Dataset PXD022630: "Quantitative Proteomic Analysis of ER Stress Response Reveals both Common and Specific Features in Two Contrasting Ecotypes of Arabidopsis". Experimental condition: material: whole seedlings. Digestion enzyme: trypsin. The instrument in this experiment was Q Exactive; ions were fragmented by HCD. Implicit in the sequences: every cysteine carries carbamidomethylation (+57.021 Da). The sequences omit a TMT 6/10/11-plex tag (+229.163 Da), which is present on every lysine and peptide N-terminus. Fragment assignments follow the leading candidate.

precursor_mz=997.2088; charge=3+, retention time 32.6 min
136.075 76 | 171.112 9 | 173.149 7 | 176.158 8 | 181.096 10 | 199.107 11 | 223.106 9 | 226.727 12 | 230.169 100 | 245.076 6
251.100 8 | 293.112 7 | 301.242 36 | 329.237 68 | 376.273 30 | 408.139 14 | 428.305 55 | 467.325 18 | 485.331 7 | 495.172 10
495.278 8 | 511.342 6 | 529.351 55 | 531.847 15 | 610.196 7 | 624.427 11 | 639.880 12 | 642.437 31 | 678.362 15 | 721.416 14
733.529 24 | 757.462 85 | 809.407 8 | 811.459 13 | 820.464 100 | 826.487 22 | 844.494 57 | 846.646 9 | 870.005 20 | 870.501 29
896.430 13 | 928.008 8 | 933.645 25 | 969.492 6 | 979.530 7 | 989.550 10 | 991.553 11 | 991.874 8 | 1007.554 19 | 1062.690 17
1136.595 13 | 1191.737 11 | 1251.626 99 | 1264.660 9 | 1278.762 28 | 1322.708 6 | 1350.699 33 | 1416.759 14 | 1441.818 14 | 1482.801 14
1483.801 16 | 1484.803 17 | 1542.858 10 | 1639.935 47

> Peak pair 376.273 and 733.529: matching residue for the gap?
Delta = 357.256; match: lysine (K) with a TMT 6/10/11-plex tag (residue mass 357.258).

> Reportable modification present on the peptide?
No, there is none to report.

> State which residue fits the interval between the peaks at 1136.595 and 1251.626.
They sit 115.031 apart, and that matches aspartate (D) (residue mass 115.027).

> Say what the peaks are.
376.273,y1
733.529,y2
933.645,y4
467.325,y4²⁺
1062.690,y5
531.847,y5²⁺
1191.737,y6
1278.762,y7
639.880,y7²⁺
1441.818,y8
721.416,y8²⁺
1542.858,y9
1639.935,y10
820.464,y10²⁺
870.005,y11²⁺
329.237,b1
428.305,b2
529.351,b3
642.437,b4
757.462,b5
844.494,b6
1007.554,b7
1136.595,b8
1251.626,b9
1350.699,b10
811.459,y10-H2O²⁺
511.342,b3-H2O
624.427,b4-H2O
826.487,b6-H2O
989.550,b7-H2O
301.242,a1
1322.708,a10
171.112,int PT-CO
181.096,int PT-H2O
199.107,int PT
223.106,int SY-CO
245.076,int ED
251.100,int SY
293.112,int YE
408.139,int YED
495.172,int DSYE
136.075,imm(Y)
230.169,tag ion
870.501,y11²⁺ iso1

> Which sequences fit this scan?
VVTIDSYEDVPTYSEESLKK (confidence 0.99)